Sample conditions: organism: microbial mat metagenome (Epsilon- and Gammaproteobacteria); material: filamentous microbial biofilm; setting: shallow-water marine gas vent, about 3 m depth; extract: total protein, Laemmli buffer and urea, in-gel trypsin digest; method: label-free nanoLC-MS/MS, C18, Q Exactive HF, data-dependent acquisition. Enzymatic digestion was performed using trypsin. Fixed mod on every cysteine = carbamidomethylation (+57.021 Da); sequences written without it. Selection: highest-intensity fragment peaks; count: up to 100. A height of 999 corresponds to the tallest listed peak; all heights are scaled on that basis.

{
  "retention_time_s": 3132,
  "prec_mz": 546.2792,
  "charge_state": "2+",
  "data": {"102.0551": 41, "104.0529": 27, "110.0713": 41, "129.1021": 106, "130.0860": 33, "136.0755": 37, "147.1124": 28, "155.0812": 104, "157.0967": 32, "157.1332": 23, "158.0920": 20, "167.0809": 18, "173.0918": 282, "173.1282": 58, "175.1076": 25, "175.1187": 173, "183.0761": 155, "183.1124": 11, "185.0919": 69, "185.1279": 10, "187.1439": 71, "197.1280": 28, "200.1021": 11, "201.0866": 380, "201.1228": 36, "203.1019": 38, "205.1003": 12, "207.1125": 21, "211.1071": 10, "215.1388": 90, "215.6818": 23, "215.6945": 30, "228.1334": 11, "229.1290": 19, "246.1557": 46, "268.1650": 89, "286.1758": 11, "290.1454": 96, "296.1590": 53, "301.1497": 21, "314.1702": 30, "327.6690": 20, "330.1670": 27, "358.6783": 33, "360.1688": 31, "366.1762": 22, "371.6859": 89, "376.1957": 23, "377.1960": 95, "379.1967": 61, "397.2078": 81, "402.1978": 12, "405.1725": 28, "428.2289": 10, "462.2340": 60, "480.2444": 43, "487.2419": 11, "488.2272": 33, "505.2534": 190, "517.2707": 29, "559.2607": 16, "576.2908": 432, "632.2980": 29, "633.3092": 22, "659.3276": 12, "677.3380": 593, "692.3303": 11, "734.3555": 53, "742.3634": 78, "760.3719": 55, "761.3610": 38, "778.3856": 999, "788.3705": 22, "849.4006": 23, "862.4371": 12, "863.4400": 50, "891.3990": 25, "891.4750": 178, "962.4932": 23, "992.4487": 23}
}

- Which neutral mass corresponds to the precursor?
  Multiplying (m/z − 1.00728) by 2 gives a neutral mass of 1090.544 Da.

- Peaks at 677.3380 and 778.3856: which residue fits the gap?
  Between the peaks lies a gap of 101.0476, matching threonine (T), for which the residue mass is 101.0477.

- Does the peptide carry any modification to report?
  No, none to report.

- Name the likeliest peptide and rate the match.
  EAITTAQMAR
Confidence: almost certain

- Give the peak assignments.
  a(1) 102.0551, M immonium 104.0529, int AI-CO 157.1332, y(1)-NH3 158.0920, a(2) 173.0918, int TT-CO 175.1076, y(1) 175.1187, b(2)-H2O 183.0761, int TT-H2O 185.0919, int AI 185.1279, int IT-CO 187.1439, int IT-H2O 197.1280, int AQ 200.1021, b(2) 201.0866, int TT 203.1019, int IT 215.1388, y(2)-NH3 229.1290, y(2) 246.1557, a(3) 286.1758, b(3)-H2O 296.1590, int TAQ 301.1497, b(3) 314.1702, y(6)-H2O++ 330.1670, y(3)-NH3 360.1688, y(3) 377.1960, b(4)-H2O 397.2078, int TTAQ 402.1978, y(4)-H2O 487.2419, y(4)-NH3 488.2272, y(4) 505.2534, y(5)-NH3 559.2607, y(5) 576.2908, y(6)-H2O 659.3276, y(6) 677.3380, y(7)-H2O 760.3719, y(7)-NH3 761.3610, y(7) 778.3856, y(8) 891.4750

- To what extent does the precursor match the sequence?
  A theoretical m/z of 546.2793 puts the error at -0.2 ppm.